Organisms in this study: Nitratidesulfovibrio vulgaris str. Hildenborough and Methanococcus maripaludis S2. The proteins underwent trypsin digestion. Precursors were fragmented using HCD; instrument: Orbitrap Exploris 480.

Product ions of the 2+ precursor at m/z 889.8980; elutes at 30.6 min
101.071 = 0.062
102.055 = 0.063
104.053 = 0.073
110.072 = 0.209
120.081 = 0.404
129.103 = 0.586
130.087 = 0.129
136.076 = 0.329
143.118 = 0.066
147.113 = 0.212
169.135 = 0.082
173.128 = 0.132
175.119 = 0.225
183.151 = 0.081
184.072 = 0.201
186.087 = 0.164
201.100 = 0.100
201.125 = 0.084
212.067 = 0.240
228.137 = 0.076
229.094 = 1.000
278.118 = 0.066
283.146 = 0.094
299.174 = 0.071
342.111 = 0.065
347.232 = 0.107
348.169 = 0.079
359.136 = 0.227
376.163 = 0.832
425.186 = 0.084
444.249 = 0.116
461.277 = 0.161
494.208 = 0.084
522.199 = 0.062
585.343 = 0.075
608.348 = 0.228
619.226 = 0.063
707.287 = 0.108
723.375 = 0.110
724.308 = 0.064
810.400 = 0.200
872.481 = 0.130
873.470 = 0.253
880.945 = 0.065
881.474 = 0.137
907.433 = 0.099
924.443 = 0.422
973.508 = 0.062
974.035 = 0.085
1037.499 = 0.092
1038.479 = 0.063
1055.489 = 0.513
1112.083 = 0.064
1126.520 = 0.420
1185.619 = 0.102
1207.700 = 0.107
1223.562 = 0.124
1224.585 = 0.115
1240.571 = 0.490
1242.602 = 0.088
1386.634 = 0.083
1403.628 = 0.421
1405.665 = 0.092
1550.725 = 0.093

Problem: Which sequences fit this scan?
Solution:
1. NNFYNAMNSDFNTVK - 99%

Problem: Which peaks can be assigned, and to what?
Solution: imm(M) 104.053, imm(F) 120.081, y1-H2O 129.103, y1-NH3 130.087, imm(Y) 136.076, y1 147.113, int. TV-CO 173.128, int. NA 186.087, a2 201.100, int. TV 201.125, b2-NH3 212.067, b2 229.094, y3 347.232, a3 348.169, b3-NH3 359.136, b3 376.163, int. NFY 425.186, y4-NH3 444.249, y4 461.277, b4-NH3 522.199, y5 608.348, b6-NH3 707.287, y6 723.375, b6 724.308, y7 810.400, y8-NH3 907.433, y8 924.443, y9 1055.489, y10 1126.520, y11 1240.571, y12 1403.628, y13 1550.725

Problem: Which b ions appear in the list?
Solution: b2, b3 and b6.

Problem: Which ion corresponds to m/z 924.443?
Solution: Identity of m/z 924.443: y8 - the last 8 residues (NSDFNTVK), charge 1+.

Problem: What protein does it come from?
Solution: Cysteine--tRNA ligase (cysS, Q6LYD1, Methanococcus maripaludis), residues 354 to 368.

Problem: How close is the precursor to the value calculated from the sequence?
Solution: Error +4.8 ppm vs. calculated m/z 889.8938.